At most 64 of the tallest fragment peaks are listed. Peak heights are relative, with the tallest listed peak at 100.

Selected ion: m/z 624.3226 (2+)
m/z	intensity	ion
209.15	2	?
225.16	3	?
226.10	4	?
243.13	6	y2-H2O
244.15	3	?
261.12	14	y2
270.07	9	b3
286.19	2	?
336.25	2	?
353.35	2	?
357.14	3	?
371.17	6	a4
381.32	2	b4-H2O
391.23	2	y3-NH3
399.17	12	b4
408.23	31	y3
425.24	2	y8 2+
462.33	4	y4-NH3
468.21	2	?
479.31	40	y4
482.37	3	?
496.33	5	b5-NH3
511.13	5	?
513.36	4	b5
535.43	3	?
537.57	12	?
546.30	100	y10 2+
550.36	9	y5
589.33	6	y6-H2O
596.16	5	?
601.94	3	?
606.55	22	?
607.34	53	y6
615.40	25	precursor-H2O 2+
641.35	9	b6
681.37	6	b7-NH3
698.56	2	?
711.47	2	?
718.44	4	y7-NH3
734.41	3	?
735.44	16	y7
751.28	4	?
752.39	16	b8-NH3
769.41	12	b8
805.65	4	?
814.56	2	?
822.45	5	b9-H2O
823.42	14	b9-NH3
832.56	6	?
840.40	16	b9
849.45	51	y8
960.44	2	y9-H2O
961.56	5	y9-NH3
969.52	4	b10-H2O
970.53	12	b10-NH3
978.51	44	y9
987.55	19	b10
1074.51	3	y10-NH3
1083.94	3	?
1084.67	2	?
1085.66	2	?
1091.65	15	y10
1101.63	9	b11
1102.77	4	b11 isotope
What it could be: {"GVLENQGAAFNK": "confident"}
Modifications: none
Calculated monoisotopic mass: 1246.6306 Da
Intensity explained: 85%
Cleavages seen: 10 of 11
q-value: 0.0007
Observed mass: 1246.631 Da

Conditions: Taxonomy: Staphylococcus aureus subsp. aureus str. Newman. Conditions of this sample: strain: Newman; material: cells; medium: chemically defined medium without methionine; treatment: methionine addition after methionine deprivation; dose: 10 mM methionine. Peptides were generated by digestion with trypsin. Fragment m/z values are accurate only to about 0.5.